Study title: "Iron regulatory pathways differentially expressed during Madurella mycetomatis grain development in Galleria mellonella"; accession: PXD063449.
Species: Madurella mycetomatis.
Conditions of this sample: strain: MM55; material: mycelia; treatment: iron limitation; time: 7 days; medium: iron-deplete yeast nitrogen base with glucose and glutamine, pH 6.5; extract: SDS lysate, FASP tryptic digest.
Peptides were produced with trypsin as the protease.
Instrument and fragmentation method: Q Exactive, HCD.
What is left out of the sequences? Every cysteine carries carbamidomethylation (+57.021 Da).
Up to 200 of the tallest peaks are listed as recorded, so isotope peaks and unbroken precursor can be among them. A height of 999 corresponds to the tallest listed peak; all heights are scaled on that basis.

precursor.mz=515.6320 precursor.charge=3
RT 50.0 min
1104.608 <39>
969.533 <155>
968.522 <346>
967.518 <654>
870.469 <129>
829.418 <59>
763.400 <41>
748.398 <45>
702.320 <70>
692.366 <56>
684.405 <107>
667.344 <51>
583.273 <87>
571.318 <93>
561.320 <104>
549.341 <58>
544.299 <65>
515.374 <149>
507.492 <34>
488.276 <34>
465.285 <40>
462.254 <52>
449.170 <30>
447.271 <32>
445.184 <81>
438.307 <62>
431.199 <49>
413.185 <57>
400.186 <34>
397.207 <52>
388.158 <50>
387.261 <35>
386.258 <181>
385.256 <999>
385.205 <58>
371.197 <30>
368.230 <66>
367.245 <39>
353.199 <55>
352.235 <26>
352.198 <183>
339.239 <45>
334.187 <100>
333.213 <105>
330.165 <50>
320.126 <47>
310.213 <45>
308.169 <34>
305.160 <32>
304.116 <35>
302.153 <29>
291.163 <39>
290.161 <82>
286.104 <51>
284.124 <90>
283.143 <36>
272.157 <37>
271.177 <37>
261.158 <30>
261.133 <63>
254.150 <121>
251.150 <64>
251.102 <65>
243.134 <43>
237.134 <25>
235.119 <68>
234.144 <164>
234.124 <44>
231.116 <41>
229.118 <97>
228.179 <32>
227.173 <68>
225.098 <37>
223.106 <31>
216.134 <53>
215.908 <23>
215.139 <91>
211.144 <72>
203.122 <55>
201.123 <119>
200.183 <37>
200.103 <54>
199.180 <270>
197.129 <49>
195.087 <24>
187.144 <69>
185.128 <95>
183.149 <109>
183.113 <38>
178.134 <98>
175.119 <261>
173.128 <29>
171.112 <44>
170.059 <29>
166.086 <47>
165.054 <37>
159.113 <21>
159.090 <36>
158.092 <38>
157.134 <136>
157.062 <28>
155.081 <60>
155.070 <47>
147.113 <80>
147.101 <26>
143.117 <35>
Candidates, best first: {"LLTLHPGELADPIR": "99%"}
Chemical formula: C70H117N19O20; Explained intensity: 48%; Bonds covered: 7 of 13; Source protein: Heterokaryon incompatibility protein 6, OR allele (MMYC01_208111, A0A175VW75); Protein's organism: Madurella mycetomatis; Order not fixed by the main ion series: T3-H5, G7-E8, A10-D11, P12-I13
Matched peaks: 158.092 -> y(1)-NH3, 175.119 -> y(1), 199.180 -> a(2), 200.183 -> a(2) 13C, 227.173 -> b(2), 271.177 -> y(2)-NH3, 284.124 -> int PGE, 310.213 -> b(3)-H2O, 334.187 -> y(6)-NH3++, 352.198 -> int TLH, 353.199 -> int TLH 13C, 367.245 -> y(3)-H2O, 368.230 -> y(3)-NH3, 385.256 -> y(3), 386.258 -> y(3) 13C, 387.261 -> y(3) 13C2, 397.207 -> int PGEL, 465.285 -> int LTLH, 571.318 -> y(5), 583.273 -> int PGELAD, 684.405 -> y(6), 870.469 -> y(8), 967.518 -> y(9), 968.522 -> y(9) 13C, 969.533 -> y(9) 13C2